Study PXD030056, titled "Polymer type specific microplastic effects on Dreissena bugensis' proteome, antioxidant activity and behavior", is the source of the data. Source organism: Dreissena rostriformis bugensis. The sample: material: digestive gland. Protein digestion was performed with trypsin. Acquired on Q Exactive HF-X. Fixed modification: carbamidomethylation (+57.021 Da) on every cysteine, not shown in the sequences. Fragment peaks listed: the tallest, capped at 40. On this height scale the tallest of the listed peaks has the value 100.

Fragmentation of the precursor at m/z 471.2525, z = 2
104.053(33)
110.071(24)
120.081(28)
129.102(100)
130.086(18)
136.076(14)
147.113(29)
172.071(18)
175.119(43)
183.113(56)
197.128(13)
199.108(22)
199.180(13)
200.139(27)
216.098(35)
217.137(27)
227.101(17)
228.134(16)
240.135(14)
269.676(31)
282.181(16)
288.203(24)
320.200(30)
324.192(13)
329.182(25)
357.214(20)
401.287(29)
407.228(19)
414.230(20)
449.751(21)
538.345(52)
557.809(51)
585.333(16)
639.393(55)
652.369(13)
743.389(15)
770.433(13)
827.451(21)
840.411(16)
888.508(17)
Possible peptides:
1) [Carbamyl]-AGMTHILR (very likely, 90%)
Elemental formula: C39H68N14O11S
Monoisotopic mass: 940.4913 Da
Share of listed intensity explained: 37%
Bonds covered: 7 of 7
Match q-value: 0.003
Measured neutral mass: 940.490 Da
Order taken from the database: none
Peak assignments:
- y1+ +R, 175.119
- y2+ +L, 288.203
- y3+ +I, 401.287
- y4+ +H, 538.345
- y4++, 269.676
- y5+ +T, 639.393
- y5++, 320.200
- y6+ +M, 770.433
- y7+ +G, 827.451
- y7++, 414.230
- b2+ +[Carbamyl]-AG, 172.071
- M immonium, 104.053
- H immonium, 110.071